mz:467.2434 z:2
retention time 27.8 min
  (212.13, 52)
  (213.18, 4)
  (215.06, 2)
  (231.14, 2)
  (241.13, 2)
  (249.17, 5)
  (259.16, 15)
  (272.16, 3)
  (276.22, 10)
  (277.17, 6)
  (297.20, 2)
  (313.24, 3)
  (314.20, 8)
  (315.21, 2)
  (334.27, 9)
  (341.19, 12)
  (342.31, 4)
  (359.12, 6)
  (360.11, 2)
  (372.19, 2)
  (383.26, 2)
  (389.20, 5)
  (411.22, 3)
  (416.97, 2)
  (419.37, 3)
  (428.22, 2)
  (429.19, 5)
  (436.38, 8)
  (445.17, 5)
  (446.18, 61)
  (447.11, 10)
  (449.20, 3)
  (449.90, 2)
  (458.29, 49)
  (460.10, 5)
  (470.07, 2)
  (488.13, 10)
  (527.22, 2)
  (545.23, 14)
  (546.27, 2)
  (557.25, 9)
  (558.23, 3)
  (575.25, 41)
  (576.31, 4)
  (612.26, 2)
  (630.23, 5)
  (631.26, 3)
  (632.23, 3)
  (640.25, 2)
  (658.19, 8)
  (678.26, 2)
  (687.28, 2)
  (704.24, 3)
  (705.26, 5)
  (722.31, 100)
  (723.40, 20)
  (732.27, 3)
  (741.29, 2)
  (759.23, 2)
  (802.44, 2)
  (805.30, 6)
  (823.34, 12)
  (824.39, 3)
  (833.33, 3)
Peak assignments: y2 +TR (276.22); y3 +L (389.20); y4 +G (446.18); y5 +E (575.25); y6 +F (722.31); y7 +T(-18.01) (805.30); b2 +QT(-18.01) (212.13); b3 +F (359.12); b4 +E (488.13); b5 +G (545.23); b6 +L (658.19); b7 +T (759.23); y2-NH3 (259.16); y3-NH3 (372.19); y4-H2O (428.22); y4-NH3 (429.19); y5-H2O (557.25); y6-NH3 (705.26); b3-H2O (341.19); b4-H2O (470.07); b5-H2O (527.22); b6-H2O (640.25); b7-H2O (741.29); a6 (630.23); precursor-H2O²⁺ (458.29); b3+i (360.11); y4+i (447.11); b5+i (546.27); y5+i (576.31); y6+i (723.40)
Interpretation: QT(-18.01)FEGLTR (85%); else something unlisted (15%)
Modified residues: dehydration on T2
Elemental formula: C41H64N12O13
Precursor error: +0.7 ppm
Bond coverage: 7 of 7
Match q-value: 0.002
Protein: Oligopeptide-binding protein OppA (oppA, P24141)
Neutral mass: 932.472 Da
Order taken from the database: none

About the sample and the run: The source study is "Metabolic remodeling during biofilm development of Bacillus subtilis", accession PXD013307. Derived from Bacillus subtilis subsp. subtilis NCIB 3610 = ATCC 6051 = DSM 10. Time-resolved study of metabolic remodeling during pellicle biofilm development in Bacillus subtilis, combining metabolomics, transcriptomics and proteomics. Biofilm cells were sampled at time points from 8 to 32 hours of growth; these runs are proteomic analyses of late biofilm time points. The sample was digested using trypsin. Acquired with HCD fragmentation. Low-resolution MS/MS; allow 0.5 m/z on fragment masses.